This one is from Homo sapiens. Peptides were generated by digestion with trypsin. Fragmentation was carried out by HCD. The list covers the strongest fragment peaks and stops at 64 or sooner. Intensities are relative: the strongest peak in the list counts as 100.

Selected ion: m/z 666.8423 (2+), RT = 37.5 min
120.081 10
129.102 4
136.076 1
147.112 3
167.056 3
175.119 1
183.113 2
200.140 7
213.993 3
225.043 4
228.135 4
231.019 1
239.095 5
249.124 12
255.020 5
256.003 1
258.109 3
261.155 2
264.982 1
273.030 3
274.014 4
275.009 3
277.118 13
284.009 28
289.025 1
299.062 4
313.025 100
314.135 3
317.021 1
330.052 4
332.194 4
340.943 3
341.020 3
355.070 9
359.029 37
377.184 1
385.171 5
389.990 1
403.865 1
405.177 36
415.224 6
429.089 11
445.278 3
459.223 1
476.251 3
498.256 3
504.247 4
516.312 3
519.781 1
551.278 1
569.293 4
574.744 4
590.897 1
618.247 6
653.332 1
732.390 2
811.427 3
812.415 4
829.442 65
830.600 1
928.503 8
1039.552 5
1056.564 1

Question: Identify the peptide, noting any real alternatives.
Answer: FQ[Deamidated]QVPTDALANK
Probability: 99%

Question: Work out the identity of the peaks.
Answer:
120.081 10 Imm-F
129.102 4 y1-H2O
136.076 1 none
147.112 3 y1
167.056 3 none
175.119 1 none
183.113 2 none
200.140 7 none
213.993 3 none
225.043 4 none
228.135 4 none
231.019 1 none
239.095 5 none
249.124 12 a2
255.020 5 none
256.003 1 none
258.109 3 none
261.155 2 y2
264.982 1 none
273.030 3 none
274.014 4 none
275.009 3 none
277.118 13 b2
284.009 28 none
289.025 1 none
299.062 4 none
313.025 100 none
314.135 3 PTD internal
317.021 1 none
330.052 4 none
332.194 4 y3
340.943 3 none
341.020 3 none
355.070 9 none
359.029 37 none
377.184 1 a3
385.171 5 PTDA internal
389.990 1 none
403.865 1 none
405.177 36 b3
415.224 6 y8 2+
429.089 11 none
445.278 3 y4
459.223 1 none
476.251 3 a4
498.256 3 PTDAL internal
504.247 4 b4
516.312 3 y5
519.781 1 y10-H2O 2+
551.278 1 none
569.293 4 PTDALA internal
574.744 4 none
590.897 1 none
618.247 6 none
653.332 1 none
732.390 2 y7
811.427 3 y8-H2O
812.415 4 y8-NH3
829.442 65 y8
830.600 1 none
928.503 8 y9
1039.552 5 y10-NH3
1056.564 1 y10